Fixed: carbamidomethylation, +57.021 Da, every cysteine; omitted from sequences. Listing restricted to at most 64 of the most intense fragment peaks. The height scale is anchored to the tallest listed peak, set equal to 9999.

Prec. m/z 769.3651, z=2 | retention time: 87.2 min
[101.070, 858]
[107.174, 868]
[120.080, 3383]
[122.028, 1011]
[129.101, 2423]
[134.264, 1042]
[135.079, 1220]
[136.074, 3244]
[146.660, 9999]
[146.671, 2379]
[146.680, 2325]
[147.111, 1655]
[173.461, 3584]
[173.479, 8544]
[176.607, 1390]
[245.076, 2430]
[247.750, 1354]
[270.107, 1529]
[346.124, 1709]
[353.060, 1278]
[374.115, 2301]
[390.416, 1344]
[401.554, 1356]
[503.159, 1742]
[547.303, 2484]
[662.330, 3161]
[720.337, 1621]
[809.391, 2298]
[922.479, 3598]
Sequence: [+42.0106]-SEDEILFDPTTTK [0.99]
Modified residues: acetylation on the N-terminus
Elemental formula: C67H104N14O27
Error: -2.5 ppm
Share of listed intensity explained: 34%
Bonds covered: 7 of 12
From protein: Eukaryotic translation initiation factor 2 subunit 2 (H4Q32_006959, A0ABQ8MFQ2)
Location: 2-14
Species: Labeo rohita
Precursor neutral mass: 1536.716 Da
Fragment annotation:
147.111,y1
547.303,y5
662.330,y6
809.391,y7
922.479,y8
374.115,b3
503.159,b4
129.101,y1-H2O
346.124,a3
120.080,imm(F)

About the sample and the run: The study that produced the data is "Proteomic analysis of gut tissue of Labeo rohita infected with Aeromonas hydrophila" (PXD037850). Species sampled: Labeo rohita. Conditions of this sample: material: intestine tissue; treatment: vehicle (PBS injection); time: 48 hours post infection. The protease used was trypsin. Spectra were acquired by HCD fragmentation; the instrument was Orbitrap Fusion.